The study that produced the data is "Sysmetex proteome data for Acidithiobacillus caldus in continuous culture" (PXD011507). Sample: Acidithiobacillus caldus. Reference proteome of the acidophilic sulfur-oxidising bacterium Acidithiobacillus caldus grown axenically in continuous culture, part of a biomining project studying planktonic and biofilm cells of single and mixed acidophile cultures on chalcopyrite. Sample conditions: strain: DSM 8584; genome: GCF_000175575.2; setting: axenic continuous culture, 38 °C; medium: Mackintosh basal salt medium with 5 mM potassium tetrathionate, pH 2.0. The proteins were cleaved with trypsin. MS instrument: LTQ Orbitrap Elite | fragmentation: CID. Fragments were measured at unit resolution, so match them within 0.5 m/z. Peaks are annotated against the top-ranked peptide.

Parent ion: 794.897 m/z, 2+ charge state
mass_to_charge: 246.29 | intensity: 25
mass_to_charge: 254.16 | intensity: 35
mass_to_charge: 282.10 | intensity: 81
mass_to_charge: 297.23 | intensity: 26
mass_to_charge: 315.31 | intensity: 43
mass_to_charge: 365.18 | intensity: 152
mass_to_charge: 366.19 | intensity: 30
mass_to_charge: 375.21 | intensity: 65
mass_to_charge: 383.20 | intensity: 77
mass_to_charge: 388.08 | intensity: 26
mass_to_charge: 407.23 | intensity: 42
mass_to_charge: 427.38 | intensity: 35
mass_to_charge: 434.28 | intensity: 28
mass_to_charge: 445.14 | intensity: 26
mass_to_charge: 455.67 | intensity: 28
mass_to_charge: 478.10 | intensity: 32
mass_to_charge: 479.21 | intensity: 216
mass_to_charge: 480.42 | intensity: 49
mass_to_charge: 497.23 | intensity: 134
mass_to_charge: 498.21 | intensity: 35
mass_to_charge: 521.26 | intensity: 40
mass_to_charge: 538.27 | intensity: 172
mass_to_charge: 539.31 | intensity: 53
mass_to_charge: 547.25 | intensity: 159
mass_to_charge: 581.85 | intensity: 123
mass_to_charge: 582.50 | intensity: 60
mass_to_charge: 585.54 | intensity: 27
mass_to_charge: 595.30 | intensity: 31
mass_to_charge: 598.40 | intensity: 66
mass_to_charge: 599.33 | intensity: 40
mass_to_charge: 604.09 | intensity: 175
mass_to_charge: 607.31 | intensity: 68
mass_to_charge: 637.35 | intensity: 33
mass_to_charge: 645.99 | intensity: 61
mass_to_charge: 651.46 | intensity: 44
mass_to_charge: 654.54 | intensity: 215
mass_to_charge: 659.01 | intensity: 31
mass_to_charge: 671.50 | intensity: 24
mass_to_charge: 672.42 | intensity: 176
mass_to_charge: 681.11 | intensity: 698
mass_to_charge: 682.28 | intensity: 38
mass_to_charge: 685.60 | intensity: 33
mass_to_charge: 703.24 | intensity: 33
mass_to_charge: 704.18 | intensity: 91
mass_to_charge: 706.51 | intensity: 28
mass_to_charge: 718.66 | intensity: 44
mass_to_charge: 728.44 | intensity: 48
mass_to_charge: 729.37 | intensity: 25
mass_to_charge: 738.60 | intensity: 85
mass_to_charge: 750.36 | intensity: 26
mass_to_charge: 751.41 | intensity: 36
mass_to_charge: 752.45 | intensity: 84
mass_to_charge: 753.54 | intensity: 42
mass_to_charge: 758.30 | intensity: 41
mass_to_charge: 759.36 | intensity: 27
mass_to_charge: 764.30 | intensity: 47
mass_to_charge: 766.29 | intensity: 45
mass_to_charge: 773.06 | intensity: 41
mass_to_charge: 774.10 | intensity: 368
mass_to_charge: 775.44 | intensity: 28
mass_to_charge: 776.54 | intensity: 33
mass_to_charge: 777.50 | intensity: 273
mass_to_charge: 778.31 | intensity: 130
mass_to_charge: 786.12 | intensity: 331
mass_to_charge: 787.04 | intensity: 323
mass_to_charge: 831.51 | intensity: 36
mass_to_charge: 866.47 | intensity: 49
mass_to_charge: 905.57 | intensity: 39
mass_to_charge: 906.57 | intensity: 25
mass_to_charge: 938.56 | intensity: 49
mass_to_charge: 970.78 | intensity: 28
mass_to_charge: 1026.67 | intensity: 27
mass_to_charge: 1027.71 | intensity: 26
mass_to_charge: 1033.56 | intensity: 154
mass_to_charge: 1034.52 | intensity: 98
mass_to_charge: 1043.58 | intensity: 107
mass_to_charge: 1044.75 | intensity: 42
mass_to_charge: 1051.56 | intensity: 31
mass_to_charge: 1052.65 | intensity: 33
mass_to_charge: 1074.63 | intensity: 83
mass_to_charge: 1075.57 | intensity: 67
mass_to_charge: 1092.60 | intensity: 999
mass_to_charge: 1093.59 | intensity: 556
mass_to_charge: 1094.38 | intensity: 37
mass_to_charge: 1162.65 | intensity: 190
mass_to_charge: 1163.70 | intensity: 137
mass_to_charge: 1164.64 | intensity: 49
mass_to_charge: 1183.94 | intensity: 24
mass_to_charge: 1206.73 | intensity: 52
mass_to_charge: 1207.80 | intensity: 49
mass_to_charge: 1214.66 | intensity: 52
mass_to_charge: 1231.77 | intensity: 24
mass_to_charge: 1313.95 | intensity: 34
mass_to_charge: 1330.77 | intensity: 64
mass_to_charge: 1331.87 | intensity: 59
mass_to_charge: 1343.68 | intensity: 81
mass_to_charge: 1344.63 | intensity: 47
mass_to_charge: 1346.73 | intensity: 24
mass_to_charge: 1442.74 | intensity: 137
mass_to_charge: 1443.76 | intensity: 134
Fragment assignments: 246.29 y2; 254.16 a3; 282.10 b3; 365.18 b4-H2O; 375.21 y3; 383.20 b4; 479.21 b5-H2O; 497.23 b5; 498.21 b5 13C; 521.26 y4-NH3; 538.27 y4; 539.31 y4 13C; 547.25 y9 2+; 604.09 y10 2+; 651.46 y5; 654.54 y11 2+; 704.18 y12 2+; 752.45 y6; 753.54 y6 13C; 786.12 precursor-H2O 2+; 866.47 y7; 938.56 b9; 1033.56 b10-H2O; 1051.56 b10; 1074.63 y9-H2O; 1092.60 y9; 1093.59 y9 13C; 1206.73 y10; 1207.80 y10 13C; 1214.66 b11; 1343.68 b12; 1344.63 b12 13C; 1442.74 b13; 1443.76 b13 13C
Best hit: (-17.03)-QAVTNPENTIYEVK, 0.99
Matched intensity: 50%
Organism: Acidithiobacillus caldus